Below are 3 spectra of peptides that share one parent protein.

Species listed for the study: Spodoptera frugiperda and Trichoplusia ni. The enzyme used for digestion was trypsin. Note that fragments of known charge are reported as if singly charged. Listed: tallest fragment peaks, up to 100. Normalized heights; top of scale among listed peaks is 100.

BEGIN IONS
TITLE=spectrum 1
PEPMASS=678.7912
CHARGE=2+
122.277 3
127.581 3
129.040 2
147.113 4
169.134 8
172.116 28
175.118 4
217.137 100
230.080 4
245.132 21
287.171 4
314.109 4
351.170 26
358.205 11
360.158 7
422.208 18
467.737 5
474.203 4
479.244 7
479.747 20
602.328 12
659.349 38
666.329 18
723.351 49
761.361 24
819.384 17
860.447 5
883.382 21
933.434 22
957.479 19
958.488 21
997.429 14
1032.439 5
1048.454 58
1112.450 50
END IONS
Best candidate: MLDNC[Carbamidomethyl]GPFAGM[Oxidation]K
Certainty: secure
What each peak is:
y1 +K: 147.113
y3 +GM[Oxidation]: 351.170
y4 +A: 422.208
y6 +PF: 666.329
y7 +G: 723.351
y8 +C[Carbamidomethyl]: 883.382
y9 +N: 997.429
y10 +D: 1112.450
b2 +ML: 245.132
b3 +D: 360.158
b4 +N: 474.203
y3-CH4SO: 287.171
y6-CH4SO: 602.328
y7-CH4SO: 659.349
y8-CH4SO: 819.384
y10-CH4SO: 1048.454
a2: 217.137
int(DN): 230.080

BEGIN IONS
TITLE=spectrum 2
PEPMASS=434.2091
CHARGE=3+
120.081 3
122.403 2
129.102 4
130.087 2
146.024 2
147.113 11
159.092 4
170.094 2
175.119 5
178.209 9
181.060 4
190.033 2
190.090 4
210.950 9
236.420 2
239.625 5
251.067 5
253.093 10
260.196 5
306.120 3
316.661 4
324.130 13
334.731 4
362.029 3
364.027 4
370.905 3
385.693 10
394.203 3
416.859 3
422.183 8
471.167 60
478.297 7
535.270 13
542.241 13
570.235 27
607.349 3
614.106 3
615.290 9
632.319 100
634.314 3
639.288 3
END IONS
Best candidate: DHAM[Oxidation]VVPLC[Carbamidomethyl]SR
Certainty: secure
What each peak is:
y1 +R: 175.119
y3 +C[Carbamidomethyl]S: 422.183
y4 +L: 535.270
y5 +P: 632.319
y5^2: 316.661
b2 +DH: 253.093
b3 +A: 324.130
b4 +M[Oxidation]: 471.167
b5 +V: 570.235
y5-NH3: 615.290
b3-H2O: 306.120
a5: 542.241

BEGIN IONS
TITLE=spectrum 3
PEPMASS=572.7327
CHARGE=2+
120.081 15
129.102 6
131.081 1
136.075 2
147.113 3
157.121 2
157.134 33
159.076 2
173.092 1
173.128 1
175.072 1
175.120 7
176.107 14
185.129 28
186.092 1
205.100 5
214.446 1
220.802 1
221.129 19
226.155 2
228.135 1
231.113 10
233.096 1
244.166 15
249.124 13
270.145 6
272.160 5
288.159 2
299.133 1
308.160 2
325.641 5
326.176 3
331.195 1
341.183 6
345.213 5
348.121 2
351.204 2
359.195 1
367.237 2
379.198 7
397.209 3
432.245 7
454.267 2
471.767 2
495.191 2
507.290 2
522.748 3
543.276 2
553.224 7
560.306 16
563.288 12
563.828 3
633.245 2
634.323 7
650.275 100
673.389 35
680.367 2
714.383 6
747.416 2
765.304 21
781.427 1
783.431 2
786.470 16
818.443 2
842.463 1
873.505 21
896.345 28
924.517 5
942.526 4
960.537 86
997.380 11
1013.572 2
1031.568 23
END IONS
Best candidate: FTMDPSMC[Carbamidomethyl]R
Certainty: secure
What each peak is:
y1 +R: 175.120
y4 +SMC[Carbamidomethyl]: 553.224
y5 +P: 650.275
y5^2: 325.641
y6 +D: 765.304
y7 +M: 896.345
b2 +FT: 249.124
b4 +MD: 495.191
y5-NH3: 633.245
b2-H2O: 231.113
a2: 221.129
int(TMD): 348.121
imm F: 120.081

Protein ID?
Valine--tRNA ligase (LOC113491923, A0A7E5V9I1, Trichoplusia ni).

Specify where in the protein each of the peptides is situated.
FTMDPSMCR (232-240), MLDNCGPFAGMK (406-417), DHAMVVPLCSR (440-450).

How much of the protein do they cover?
Sequence coverage: 32/1041 residues, 3%.